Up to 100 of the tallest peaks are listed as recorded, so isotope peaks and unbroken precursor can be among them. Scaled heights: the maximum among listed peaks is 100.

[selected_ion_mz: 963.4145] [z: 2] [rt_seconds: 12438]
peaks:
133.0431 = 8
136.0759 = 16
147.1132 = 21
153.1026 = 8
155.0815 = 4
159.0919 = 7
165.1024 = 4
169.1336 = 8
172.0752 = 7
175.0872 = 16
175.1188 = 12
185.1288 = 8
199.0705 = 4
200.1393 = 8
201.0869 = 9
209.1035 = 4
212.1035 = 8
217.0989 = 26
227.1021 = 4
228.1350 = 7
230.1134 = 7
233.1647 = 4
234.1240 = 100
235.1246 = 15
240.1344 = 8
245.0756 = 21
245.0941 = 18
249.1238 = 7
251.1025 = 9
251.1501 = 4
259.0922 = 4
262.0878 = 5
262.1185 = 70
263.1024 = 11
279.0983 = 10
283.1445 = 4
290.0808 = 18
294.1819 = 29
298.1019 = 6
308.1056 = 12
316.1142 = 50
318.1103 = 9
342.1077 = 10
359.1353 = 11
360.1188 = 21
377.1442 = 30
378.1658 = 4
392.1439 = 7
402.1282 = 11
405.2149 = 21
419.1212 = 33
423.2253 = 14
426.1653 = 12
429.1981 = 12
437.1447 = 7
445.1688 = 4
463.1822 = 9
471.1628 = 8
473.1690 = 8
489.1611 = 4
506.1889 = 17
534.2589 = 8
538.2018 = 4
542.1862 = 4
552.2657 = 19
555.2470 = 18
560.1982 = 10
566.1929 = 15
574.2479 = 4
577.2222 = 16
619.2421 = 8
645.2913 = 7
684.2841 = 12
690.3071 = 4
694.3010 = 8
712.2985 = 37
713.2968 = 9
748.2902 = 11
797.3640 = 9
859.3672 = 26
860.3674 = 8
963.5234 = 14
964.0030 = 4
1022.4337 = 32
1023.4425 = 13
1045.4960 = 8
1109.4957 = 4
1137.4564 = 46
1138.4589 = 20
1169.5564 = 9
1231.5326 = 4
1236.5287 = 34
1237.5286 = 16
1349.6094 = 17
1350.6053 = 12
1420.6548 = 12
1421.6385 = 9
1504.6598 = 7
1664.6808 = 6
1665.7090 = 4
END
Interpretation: NFDEALVDYFC[+57.0215]EEFK
Estimated probability: 0.99
PTMs: carbamidomethylation on C11; Molecular formula: C88H120N18O29S; Calculated mass: 1924.8189 Da; Error: -2.3 ppm; Matched intensity: 73%; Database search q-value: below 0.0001; Taxon: Felis catus; Order not shown by the fragments: N1-F2
Peak annotations:
ion	m/z
immonium C(cam)	133.0431
immonium Y	136.0759
y1	147.1132
int AL	185.1288
int EA	201.0869
a2	234.1240
a2+i	235.1246
int DE	245.0756
b2-17	245.0941
int DY-28	251.1025
int EE	259.0922
int C[+57.0215]E-28	262.0878
b2	262.1185
int FD	263.1024
int DY	279.0983
int C[+57.0215]E	290.0808
y2	294.1819
int DEA-18	298.1019
int FC[+57.0215]	308.1056
int DEA	316.1142
b3-18	359.1353
b3-17	360.1188
b3	377.1442
int VDY	378.1658
int FDE	392.1439
y3-18	405.2149
int C[+57.0215]EE	419.1212
y3	423.2253
int DYF	426.1653
int DEAL	429.1981
int FDEA	463.1822
b4-17	489.1611
b4	506.1889
y4-18	534.2589
y4	552.2657
b5-17	560.1982
int FC[+57.0215]EE	566.1929
b5	577.2222
b6	690.3071
y5	712.2985
y5+i	713.2968
y6	859.3672
y6+i	860.3674
y7	1022.4337
y7+i	1023.4425
y8	1137.4564
y8+i	1138.4589
y9	1236.5287
y9+i	1237.5286
y10	1349.6094
y10+i	1350.6053
y11	1420.6548

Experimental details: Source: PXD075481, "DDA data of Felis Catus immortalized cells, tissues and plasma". The sample was obtained from Felis catus. Experimental condition: material: brain tissue; health: healthy. Proteolysis: trypsin. MS instrument: Q Exactive HF | fragmentation: HCD.